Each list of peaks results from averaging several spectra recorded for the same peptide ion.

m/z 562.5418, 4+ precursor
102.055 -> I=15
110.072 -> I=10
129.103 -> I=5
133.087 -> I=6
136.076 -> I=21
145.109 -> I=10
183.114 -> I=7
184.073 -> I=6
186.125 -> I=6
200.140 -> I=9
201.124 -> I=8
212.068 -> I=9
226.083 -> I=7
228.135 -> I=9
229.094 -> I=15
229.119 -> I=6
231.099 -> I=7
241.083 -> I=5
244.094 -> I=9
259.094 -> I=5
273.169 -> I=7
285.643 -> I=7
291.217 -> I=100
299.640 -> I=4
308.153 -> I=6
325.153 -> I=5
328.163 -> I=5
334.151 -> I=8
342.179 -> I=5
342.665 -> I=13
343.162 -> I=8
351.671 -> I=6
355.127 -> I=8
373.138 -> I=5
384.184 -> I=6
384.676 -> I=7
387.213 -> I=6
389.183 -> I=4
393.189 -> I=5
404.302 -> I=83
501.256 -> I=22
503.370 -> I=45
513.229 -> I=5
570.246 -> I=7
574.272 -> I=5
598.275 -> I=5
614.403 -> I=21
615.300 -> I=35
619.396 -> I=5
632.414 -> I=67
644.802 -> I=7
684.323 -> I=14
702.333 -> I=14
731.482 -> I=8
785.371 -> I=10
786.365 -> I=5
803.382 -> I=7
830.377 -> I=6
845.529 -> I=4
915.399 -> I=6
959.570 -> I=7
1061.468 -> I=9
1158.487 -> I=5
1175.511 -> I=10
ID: (itraq4)-QNNNSTEENINNVEVLK(itraq4), near certain
Modifications: an iTRAQ 4-plex tag on the N-terminus and an iTRAQ 4-plex tag on K17
Backbone bonds with an ion: 15 of 16
Residues the ladder does not order: none
Assignments:
  102.055 imm E
  145.109 whole tag
  200.140 int NI-CO
  201.124 int VE-CO
  226.083 int EN-H2O
  228.135 int NI
  229.094 int NN
  229.119 int VE
  231.099 int TE
  241.083 int EE-H2O
  244.094 int EN
  259.094 int EE
  273.169 b1
  291.217 y1
  325.153 int NVE-H2O
  328.163 int NNV
  342.179 int NIN
  343.162 int NVE
  355.127 int EEN-H2O
  373.138 int EEN
  387.213 b2
  404.302 y2
  501.256 b3
  503.370 y3
  598.275 b4-NH3
  614.403 y4-H2O
  615.300 b4
  632.414 y4
  684.323 b5-H2O
  702.333 b5
  731.482 y5
  785.371 b6-H2O
  786.365 b6-H2O iso1
  803.382 b6
  845.529 y6
  915.399 b7-NH3
  959.570 y7
  1061.468 b8
  1158.487 b9-NH3
  1175.511 b9

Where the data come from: The biological material was derived from Plasmodium falciparum. The fragments were produced by HCD.